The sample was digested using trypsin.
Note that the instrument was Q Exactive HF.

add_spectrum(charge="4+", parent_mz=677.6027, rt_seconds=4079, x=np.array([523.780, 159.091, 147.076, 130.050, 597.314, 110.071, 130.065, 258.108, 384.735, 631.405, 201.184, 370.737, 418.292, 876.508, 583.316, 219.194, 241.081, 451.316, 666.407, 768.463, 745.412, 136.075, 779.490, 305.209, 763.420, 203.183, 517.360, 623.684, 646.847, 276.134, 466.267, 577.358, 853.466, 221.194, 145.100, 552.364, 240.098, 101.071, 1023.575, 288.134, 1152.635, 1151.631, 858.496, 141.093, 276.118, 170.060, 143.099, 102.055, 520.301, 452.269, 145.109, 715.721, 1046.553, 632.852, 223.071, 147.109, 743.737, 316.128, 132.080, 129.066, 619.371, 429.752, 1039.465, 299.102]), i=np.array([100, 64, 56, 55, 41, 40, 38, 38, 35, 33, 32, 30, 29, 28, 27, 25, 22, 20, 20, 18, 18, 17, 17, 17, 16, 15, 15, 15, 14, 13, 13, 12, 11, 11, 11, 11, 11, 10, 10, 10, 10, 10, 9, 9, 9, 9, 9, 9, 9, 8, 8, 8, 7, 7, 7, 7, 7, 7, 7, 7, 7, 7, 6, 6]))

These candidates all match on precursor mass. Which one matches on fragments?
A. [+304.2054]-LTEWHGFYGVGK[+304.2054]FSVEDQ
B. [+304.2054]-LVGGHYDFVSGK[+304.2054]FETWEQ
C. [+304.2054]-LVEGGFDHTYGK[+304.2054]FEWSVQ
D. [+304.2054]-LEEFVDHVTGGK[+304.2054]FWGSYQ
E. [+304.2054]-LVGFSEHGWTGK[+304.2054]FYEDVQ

B ([+304.2054]-LVGGHYDFVSGK[+304.2054]FETWEQ).

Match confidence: 0.99
Interpreted peaks:
  523.780 b7^2
  159.091 Imm-W
  147.076 y1
  130.050 y1-17
  597.314 b8^2
  110.071 Imm-H
  258.108 y2-18
  384.735 b5^2
  631.405 b4
  418.292 b1
  768.463 b5
  136.075 Imm-Y
  305.209 intact tag
  517.360 b2
  623.684 b12^3
  646.847 b9^2
  466.267 b6^2
  577.358 int SGK[+304.2054]
  101.071 Imm-Q
  288.134 int TW
  276.118 y2
  102.055 Imm-E
  715.721 b14^3
  1046.553 b7
  316.128 int WE
  129.066 y1-18